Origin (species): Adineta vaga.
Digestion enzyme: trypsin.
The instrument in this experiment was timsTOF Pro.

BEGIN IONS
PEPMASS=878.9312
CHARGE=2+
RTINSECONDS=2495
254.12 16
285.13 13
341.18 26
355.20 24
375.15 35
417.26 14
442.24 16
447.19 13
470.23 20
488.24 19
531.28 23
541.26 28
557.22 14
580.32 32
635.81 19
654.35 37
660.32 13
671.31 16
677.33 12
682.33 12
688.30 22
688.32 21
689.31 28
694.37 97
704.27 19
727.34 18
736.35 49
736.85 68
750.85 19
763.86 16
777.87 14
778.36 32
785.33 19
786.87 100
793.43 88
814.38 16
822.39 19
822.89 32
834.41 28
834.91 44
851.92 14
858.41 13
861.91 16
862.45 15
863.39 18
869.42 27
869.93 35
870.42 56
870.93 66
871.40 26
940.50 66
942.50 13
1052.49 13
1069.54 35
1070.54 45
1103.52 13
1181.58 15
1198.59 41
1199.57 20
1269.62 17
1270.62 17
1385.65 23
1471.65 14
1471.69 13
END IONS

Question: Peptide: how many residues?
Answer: The peptide is 15 residues long.

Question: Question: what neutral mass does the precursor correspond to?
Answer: Applying (m/z − 1.00728) × 2 yields 1755.848 Da.

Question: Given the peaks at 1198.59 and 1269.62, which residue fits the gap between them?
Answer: The observed gap, 71.03, agrees with the residue mass of alanine (A), 71.04.

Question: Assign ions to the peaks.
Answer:
- 417.26: y3 +NKR
- 580.32: y4 +Y
- 694.37: y5 +N
- 793.43: y6 +V
- 940.50: y7 +F
- 1069.54: y8 +E
- 1198.59: y9 +E
- 1269.62: y10 +A
- 1471.69: y12 +SD
- 736.35: y12^2
- 786.87: y13^2 +T
- 822.39: y14^2 +A
- 488.24: b5
- 688.32: b7 +AE
- 677.33: y5-NH3
- 1181.58: y9-NH3
- 727.34: y12-H2O^2
- 777.87: y13-H2O^2
- 778.36: y13-NH3^2
- 355.20: b4-H2O
- 470.23: b5-H2O
- 541.26: b6-H2O
- 869.93: parent-H2O^2
- 870.42: parent-NH3^2
- 375.15: int(ATSD)
- 736.85: y12^2 13C
- 822.89: y14^2 13C
- 870.93: parent-NH3^2 13C
- 1070.54: y8 13C
- 1270.62: y10 13C

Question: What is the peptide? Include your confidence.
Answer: LATSDAEEFVNYNKR
Posterior probability: 99%

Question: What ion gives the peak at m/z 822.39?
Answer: The ion y14^2 gives the peak at m/z 822.39; it corresponds to the last 14 residues (ATSDAEEFVNYNKR), charge 2+.

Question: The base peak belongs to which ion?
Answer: It is y13^2 at m/z 786.87: the last 13 residues (TSDAEEFVNYNKR), charge 2+.

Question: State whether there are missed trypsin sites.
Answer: missed=1; after K14.